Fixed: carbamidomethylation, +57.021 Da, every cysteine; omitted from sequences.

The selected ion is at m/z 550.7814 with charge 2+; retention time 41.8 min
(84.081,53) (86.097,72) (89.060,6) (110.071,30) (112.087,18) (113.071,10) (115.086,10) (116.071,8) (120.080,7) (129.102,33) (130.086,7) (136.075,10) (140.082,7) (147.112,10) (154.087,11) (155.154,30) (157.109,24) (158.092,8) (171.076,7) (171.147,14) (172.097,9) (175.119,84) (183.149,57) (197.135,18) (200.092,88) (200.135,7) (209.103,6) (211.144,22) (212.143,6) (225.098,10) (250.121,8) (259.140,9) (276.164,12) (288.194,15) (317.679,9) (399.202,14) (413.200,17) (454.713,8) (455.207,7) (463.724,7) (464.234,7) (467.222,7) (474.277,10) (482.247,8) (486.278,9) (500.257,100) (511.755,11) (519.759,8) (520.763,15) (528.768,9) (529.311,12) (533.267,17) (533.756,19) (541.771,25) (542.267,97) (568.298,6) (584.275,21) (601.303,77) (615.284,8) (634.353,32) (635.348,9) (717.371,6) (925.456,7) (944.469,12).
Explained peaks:
175.119: y1
276.164: y2
500.257: y4
615.284: y5
944.469: y9
486.278: b5
601.303: b6
413.200: b8++
463.724: b9++
157.109: y1-H2O
158.092: y1-NH3
259.140: y2-NH3
482.247: y4-H2O
584.275: b6-NH3
454.713: b9-H2O++
455.207: b9-NH3++
541.771: p-H2O++
542.267: p-NH3++
225.098: int(SH)
84.081: immonium K-NH3
110.071: immonium H
112.087: immonium R-NH3
Top candidate: RGSGKDSHTR
Reliability: high
Calculated mass: 1099.5483 Da
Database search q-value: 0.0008
Neutral mass: 1099.548 Da

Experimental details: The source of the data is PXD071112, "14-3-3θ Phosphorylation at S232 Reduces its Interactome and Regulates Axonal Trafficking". Organism(s): Mus musculus. Experimental condition: material: cerebral cortex; genotype: 14-3-3θ S232D knock-in; sex: female; time: 3 months of age; extract: anti-14-3-3θ immunoprecipitation. Proteolysis was carried out with trypsin. Run on LTQ Orbitrap Velos, fragmented with HCD.